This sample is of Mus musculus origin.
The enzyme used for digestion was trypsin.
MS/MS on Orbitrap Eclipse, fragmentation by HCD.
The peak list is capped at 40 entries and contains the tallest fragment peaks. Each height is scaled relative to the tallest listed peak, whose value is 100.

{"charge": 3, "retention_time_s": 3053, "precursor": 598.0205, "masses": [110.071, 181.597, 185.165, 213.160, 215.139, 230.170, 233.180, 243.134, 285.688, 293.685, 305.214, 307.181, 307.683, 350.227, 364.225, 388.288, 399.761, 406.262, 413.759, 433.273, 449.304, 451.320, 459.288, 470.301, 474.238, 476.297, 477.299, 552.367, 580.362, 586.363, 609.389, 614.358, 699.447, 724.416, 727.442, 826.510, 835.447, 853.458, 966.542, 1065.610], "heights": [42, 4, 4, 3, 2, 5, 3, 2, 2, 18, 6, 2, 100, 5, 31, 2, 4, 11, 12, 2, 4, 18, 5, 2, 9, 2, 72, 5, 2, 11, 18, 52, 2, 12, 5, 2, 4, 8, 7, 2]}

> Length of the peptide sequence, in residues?
It contains 11 residues.

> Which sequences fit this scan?
(tmtpro)-TAHIVLEDGTK(tmtpro) [almost certain]

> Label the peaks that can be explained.
y1+ (451.320) | y2+ (552.367) | y3+ (609.389) | y4+ (724.416) | y5+ (853.458) | y6+ (966.542) | y7+ (1065.610) | b1+ (406.262) | b2+ (477.299) | b3+ (614.358) | b3++ (307.683) | b4+ (727.442) | b4++ (364.225) | b5+ (826.510) | b5++ (413.759) | b6++ (470.301) | y5-H2O+ (835.447) | b2-H2O+ (459.288) | a2+ (449.304) | a3+ (586.363) | a4+ (699.447) | internal-IV-CO (185.165) | internal-IV (213.160) | internal-LE-CO (215.139) | internal-LE (243.134) | H immonium (110.071) | intact tag (305.214)

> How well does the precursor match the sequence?
Using the theoretical m/z of 598.0202, one obtains an error of +0.5 ppm.

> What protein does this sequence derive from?
Carbamoyl-phosphate synthase [ammonia], mitochondrial (Cps1, Q8C196), residues 45 to 55.